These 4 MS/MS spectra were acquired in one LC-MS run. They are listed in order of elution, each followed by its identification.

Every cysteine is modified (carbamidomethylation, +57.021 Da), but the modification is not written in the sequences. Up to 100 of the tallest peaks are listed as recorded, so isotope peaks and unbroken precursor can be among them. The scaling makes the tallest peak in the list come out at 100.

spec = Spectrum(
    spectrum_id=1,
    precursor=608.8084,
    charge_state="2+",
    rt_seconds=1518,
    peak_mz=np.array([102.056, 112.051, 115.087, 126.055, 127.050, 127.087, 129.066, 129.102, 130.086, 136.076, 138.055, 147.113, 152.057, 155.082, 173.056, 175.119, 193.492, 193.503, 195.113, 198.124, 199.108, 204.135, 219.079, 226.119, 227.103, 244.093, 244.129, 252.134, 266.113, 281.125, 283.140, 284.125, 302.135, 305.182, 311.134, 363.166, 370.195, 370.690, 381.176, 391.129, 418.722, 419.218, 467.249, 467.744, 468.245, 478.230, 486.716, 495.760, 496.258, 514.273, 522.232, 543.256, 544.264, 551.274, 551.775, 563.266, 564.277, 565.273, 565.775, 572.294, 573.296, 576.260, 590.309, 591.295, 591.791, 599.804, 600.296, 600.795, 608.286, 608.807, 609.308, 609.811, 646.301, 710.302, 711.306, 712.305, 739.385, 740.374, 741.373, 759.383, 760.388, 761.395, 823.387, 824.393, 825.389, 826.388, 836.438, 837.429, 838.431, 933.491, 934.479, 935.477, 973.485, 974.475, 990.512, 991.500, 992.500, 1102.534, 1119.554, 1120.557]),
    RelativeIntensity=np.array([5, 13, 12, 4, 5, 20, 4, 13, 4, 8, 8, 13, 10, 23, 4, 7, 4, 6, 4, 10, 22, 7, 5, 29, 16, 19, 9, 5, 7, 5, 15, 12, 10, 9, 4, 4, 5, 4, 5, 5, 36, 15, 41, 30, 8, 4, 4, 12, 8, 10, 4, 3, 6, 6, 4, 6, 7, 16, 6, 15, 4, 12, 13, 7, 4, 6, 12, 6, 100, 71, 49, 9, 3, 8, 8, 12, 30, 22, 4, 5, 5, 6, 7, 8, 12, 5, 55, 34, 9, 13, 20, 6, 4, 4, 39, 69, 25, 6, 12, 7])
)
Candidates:
- PQ(+0.98)GPPPQGGRPQ, 99%
PTMs: deamidation on Q2; Calculated mass: 1215.5996 Da; Precursor error: +2.1 ppm; Matched intensity: 42%; From protein: Salivary acidic proline-rich phosphoprotein 1/2 (PRH1, P02810); Protein's organism: Homo sapiens; Order taken from the database: P6-Q7, G8-R10, P11-Q12
Interpreted peaks: 129.066 -> y1-H2O+, 199.108 -> a2+, 226.119 -> y2-H2O+, 227.103 -> b2+, 244.129 -> y2+, 252.134 -> internal GPP, 266.113 -> b3-H2O+, 283.140 -> internal PQG, 284.125 -> b3+, 363.166 -> b4-H2O+, 370.195 -> y7++, 381.176 -> b4+, 418.722 -> y8++, 467.249 -> y9++, 478.230 -> b5+, 495.760 -> y10++, 496.258 -> y10++ M+1, 514.273 -> y5+, 599.804 -> parent-H2O++, 600.296 -> parent-NH3++, 600.795 -> parent-NH3++ M+1, 608.807 -> parent++, 609.308 -> parent++ M+1, 609.811 -> parent++ M+2, 739.385 -> y7+, 836.438 -> y8+, 933.491 -> y9+, 973.485 -> b10+, 990.512 -> y10+, 1102.534 -> y11-NH3+, 1119.554 -> y11+, 1120.557 -> y11+ M+1

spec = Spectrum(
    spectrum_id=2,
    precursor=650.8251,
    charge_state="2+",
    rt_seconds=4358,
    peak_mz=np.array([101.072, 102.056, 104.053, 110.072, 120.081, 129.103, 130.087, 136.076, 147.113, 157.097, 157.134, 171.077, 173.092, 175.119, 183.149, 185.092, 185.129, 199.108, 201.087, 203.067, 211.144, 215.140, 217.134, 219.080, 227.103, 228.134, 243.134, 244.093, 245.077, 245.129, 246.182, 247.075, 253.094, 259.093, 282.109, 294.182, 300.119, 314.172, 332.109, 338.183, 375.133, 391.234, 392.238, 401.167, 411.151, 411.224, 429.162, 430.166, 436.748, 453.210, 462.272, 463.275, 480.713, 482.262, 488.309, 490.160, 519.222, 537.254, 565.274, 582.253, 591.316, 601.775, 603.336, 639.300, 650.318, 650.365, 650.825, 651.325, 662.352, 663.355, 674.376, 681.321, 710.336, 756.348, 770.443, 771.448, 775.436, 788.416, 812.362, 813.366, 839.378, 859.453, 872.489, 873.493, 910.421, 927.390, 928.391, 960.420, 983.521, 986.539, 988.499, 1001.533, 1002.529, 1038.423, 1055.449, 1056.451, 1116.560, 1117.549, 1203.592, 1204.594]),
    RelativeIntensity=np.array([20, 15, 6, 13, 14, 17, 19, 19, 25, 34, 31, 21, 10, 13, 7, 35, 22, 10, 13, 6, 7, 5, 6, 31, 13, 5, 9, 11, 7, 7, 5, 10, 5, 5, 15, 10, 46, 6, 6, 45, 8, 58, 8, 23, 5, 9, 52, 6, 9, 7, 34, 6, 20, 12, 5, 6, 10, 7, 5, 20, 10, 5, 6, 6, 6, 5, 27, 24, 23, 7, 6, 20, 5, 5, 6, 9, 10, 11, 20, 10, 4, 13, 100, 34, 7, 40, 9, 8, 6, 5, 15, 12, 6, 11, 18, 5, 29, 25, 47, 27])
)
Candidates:
- PSDEPIAEAPFK, 99%
PTMs: none; Calculated mass: 1299.6347 Da; Precursor error: +0.7 ppm; Matched intensity: 64%; From protein: Mitogen-activated protein kinase 1 (MAPK1, P28482); Protein's organism: Homo sapiens; Order taken from the database: none
Interpreted peaks: 102.056 -> immonium E, 120.081 -> immonium F, 129.103 -> y1-H2O+, 130.087 -> y1-NH3+, 147.113 -> y1+, 157.097 -> a2+, 157.134 -> internal IA-CO, 173.092 -> internal AE-CO, 183.149 -> internal PI-CO, 185.092 -> b2+, 185.129 -> internal IA, 199.108 -> internal EP-CO, 201.087 -> internal AE, 203.067 -> internal SD, 211.144 -> internal PI, 217.134 -> internal PF-CO, 227.103 -> internal EP, 245.077 -> internal DE, 245.129 -> internal PF, 282.109 -> b3-H2O+, 294.182 -> y2+, 300.119 -> b3+, 314.172 -> internal IAE, 332.109 -> internal SDE, 391.234 -> y3+, 392.238 -> y3+ M+1, 401.167 -> a4+, 411.151 -> b4-H2O+, 411.224 -> internal EPIA, 429.162 -> b4+, 430.166 -> b4+ M+1, 436.748 -> y8++, 462.272 -> y4+, 463.275 -> y4+ M+1, 482.262 -> internal PIAEA, 591.316 -> y5+, 639.300 -> b6+, 650.825 -> parent++, 651.325 -> parent++ M+1, 662.352 -> y6+, 663.355 -> y6+ M+1, 710.336 -> b7+, 775.436 -> y7+, 839.378 -> b8+, 872.489 -> y8+, 873.493 -> y8+ M+1, 910.421 -> b9+, 983.521 -> y9-H2O+, 1001.533 -> y9+, 1002.529 -> y9+ M+1, 1116.560 -> y10+, 1203.592 -> y11+, 1204.594 -> y11+ M+1

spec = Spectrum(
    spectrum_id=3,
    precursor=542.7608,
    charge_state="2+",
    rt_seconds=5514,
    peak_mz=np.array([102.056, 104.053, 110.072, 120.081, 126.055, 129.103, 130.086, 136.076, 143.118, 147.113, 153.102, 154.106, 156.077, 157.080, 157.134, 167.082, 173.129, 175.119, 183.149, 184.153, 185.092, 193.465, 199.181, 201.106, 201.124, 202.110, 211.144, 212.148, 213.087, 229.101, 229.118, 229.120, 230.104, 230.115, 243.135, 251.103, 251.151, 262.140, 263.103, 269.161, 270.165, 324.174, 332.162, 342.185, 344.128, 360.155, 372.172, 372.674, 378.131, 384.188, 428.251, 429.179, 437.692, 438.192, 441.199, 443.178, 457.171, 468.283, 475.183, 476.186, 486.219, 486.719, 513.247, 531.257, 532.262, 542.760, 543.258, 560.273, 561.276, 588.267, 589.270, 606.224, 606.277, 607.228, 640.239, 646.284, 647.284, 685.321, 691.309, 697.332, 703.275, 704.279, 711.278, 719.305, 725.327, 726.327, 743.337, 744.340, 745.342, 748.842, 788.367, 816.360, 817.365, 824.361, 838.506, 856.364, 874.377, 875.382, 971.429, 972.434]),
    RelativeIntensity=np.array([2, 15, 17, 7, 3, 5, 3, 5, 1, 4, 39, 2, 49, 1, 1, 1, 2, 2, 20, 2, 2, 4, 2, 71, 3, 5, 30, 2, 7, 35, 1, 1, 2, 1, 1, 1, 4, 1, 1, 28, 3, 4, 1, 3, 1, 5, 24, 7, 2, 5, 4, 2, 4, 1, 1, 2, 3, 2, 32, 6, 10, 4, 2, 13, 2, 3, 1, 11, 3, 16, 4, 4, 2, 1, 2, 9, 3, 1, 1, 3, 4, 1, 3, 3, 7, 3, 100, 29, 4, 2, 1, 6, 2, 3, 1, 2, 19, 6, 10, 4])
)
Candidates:
- IPMPDFDLH, 99%
PTMs: none; Calculated mass: 1083.5059 Da; Precursor error: +1.0 ppm; Matched intensity: 83%; From protein: Neuroblast differentiation-associated protein AHNAK (AHNAK, Q09666); Protein's organism: Homo sapiens; Order taken from the database: none
Interpreted peaks: 104.053 -> immonium M, 110.072 -> immonium H, 120.081 -> immonium F, 156.077 -> y1+, 157.080 -> y1+ M+1, 183.149 -> a2+, 184.153 -> a2+ M+1, 185.092 -> internal PD-CO, 201.106 -> internal PM-CO, 201.124 -> internal DL-CO, 202.110 -> internal PM-CO M+1, 211.144 -> b2+, 212.148 -> b2+ M+1, 213.087 -> internal PD, 229.101 -> internal PM, 229.118 -> internal DL, 230.104 -> internal PM M+1, 251.151 -> y2-H2O+, 263.103 -> internal DF, 269.161 -> y2+, 270.165 -> y2+ M+1, 324.174 -> b3-H2O+, 342.185 -> b3+, 344.128 -> internal MPD, 360.155 -> internal PDF, 372.172 -> y6++, 372.674 -> y6++ M+1, 378.131 -> internal DFD, 384.188 -> y3+, 437.692 -> y7++, 438.192 -> y7++ M+1, 475.183 -> internal PDFD, 476.186 -> internal PDFD M+1, 486.219 -> y8++, 486.719 -> y8++ M+1, 513.247 -> y4-H2O+, 531.257 -> y4+, 532.262 -> y4+ M+1, 542.760 -> parent++, 543.258 -> parent++ M+1, 588.267 -> internal PDFDL, 589.270 -> internal PDFDL M+1, 646.284 -> y5+, 647.284 -> y5+ M+1, 703.275 -> internal PMPDFD, 704.279 -> internal PMPDFD M+1, 725.327 -> y6-H2O+, 726.327 -> y6-H2O+ M+1, 743.337 -> y6+, 744.340 -> y6+ M+1, 745.342 -> y6+ M+2, 788.367 -> a7+, 816.360 -> b7+, 817.365 -> b7+ M+1, 856.364 -> y7-H2O+, 874.377 -> y7+, 875.382 -> y7+ M+1, 971.429 -> y8+, 972.434 -> y8+ M+1

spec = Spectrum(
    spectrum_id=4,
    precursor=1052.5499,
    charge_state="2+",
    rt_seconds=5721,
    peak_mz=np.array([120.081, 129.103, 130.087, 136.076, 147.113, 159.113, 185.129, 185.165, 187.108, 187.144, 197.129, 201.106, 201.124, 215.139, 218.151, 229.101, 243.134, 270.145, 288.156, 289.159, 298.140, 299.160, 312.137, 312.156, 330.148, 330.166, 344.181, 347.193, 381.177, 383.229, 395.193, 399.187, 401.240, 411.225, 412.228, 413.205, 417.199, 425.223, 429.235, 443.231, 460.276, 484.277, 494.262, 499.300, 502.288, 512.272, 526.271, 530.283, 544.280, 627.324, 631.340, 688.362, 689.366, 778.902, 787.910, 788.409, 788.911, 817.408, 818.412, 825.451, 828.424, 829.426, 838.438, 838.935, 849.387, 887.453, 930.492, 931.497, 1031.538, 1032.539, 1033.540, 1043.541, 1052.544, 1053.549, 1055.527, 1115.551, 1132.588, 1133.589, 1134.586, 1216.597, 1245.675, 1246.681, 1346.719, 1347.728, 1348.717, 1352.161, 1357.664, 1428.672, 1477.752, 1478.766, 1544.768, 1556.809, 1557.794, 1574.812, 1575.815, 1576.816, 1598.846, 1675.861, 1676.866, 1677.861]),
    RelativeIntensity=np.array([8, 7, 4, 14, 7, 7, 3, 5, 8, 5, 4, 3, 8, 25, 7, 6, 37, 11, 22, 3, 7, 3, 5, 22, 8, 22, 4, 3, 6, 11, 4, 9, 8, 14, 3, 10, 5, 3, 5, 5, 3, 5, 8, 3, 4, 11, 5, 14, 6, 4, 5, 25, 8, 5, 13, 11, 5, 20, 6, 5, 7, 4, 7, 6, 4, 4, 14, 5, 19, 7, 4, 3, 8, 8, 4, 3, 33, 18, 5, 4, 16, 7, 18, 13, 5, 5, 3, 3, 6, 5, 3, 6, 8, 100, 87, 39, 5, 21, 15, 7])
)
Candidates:
- LESVTPMTLTTLEGGNLEAK, 99%
PTMs: none; Calculated mass: 2103.0769 Da; Precursor error: +3.9 ppm; Matched intensity: 83%; From protein: Lipocalin-1 (LCN1, P31025); Protein's organism: Homo sapiens; Order taken from the database: L1-E2, G15-N16
Interpreted peaks: 129.103 -> y1-H2O+, 130.087 -> y1-NH3+, 147.113 -> y1+, 159.113 -> internal SV-CO, 187.108 -> internal SV, 201.106 -> internal PM-CO, 201.124 -> y2-NH3+, 215.139 -> a2+, 218.151 -> y2+, 229.101 -> internal PM, 243.134 -> b2+, 270.145 -> internal SVT-H2O, 288.156 -> internal SVT, 289.159 -> internal SVT M+1, 312.137 -> internal TPM-H2O, 312.156 -> b3-H2O+, 330.148 -> internal TPM, 330.166 -> b3+, 344.181 -> internal TLE, 347.193 -> y3+, 401.240 -> a4+, 411.225 -> b4-H2O+, 412.228 -> b4-H2O+ M+1, 417.199 -> internal ESVT, 429.235 -> b4+, 443.231 -> internal PMTL, 460.276 -> y4+, 502.288 -> a5+, 512.272 -> b5-H2O+, 530.283 -> b5+, 544.280 -> internal PMTLT, 631.340 -> y6+, 688.362 -> y7+, 689.366 -> y7+ M+1, 778.902 -> y15-H2O++, 787.910 -> y15++, 788.409 -> y15++ M+1, 788.911 -> y15++ M+2, 817.408 -> y8+, 818.412 -> y8+ M+1, 838.438 -> y16++, 838.935 -> y16++ M+1, 930.492 -> y9+, 931.497 -> y9+ M+1, 1031.538 -> y10+, 1032.539 -> y10+ M+1, 1033.540 -> y10+ M+2, 1043.541 -> parent-H2O++, 1052.544 -> parent++, 1115.551 -> y11-NH3+, 1132.588 -> y11+, 1133.589 -> y11+ M+1, 1134.586 -> y11+ M+2, 1245.675 -> y12+, 1246.681 -> y12+ M+1, 1346.719 -> y13+, 1347.728 -> y13+ M+1, 1477.752 -> y14+, 1478.766 -> y14+ M+1, 1556.809 -> y15-H2O+, 1557.794 -> y15-NH3+, 1574.812 -> y15+, 1575.815 -> y15+ M+1, 1576.816 -> y15+ M+2, 1675.861 -> y16+, 1676.866 -> y16+ M+1, 1677.861 -> y16+ M+2

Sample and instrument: The sample under study is from Homo sapiens. Conditions of this sample: material: saliva; clinical group: healthy; fraction: 1. Fragmentation method: HCD.